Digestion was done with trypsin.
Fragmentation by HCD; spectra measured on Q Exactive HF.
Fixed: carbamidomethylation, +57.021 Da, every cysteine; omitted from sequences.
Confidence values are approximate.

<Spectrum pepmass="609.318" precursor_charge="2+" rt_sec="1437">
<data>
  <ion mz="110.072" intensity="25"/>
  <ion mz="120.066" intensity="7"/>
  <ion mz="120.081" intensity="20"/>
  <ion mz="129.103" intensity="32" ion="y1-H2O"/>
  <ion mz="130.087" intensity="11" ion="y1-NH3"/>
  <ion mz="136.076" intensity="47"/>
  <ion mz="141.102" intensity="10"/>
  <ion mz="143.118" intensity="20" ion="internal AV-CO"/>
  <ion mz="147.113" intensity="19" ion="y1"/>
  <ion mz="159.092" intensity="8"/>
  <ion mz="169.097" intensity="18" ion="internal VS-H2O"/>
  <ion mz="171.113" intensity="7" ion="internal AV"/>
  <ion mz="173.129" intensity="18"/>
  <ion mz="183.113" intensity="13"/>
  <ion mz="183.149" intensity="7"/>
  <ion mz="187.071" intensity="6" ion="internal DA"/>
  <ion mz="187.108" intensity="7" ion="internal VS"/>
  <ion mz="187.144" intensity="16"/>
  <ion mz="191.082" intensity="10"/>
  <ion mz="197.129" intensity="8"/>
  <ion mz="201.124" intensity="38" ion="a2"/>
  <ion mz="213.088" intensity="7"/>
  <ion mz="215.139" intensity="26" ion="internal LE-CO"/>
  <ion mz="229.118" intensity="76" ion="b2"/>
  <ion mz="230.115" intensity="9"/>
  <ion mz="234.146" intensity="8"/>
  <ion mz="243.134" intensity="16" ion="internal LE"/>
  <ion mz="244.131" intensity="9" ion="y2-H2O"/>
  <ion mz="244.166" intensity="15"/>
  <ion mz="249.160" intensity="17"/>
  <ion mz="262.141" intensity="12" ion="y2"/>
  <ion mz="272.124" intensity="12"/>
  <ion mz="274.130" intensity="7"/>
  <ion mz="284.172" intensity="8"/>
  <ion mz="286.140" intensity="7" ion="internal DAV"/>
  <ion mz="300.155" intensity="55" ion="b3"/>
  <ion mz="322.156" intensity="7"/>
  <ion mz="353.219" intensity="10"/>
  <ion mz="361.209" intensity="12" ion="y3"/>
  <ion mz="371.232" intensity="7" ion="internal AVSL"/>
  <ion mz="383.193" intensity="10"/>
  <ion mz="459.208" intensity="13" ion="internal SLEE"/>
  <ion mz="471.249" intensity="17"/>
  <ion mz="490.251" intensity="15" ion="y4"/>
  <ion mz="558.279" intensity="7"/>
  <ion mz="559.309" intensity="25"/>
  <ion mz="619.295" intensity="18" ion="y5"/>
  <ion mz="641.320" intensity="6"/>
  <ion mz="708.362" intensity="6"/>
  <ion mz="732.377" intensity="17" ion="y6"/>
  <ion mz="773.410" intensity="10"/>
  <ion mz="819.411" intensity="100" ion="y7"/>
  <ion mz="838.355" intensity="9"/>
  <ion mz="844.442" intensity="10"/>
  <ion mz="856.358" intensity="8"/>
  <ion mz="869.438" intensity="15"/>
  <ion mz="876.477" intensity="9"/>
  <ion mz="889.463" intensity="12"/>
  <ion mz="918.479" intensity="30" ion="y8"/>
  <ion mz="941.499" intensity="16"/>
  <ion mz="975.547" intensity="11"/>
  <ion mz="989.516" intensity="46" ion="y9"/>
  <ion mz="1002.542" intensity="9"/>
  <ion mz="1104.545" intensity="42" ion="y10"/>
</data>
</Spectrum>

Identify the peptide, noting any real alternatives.
IDAVSLEEVDK - firm, 99%

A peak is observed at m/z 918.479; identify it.
Peak at m/z 918.479, assigned y8: the last 8 residues (VSLEEVDK), charge 1+.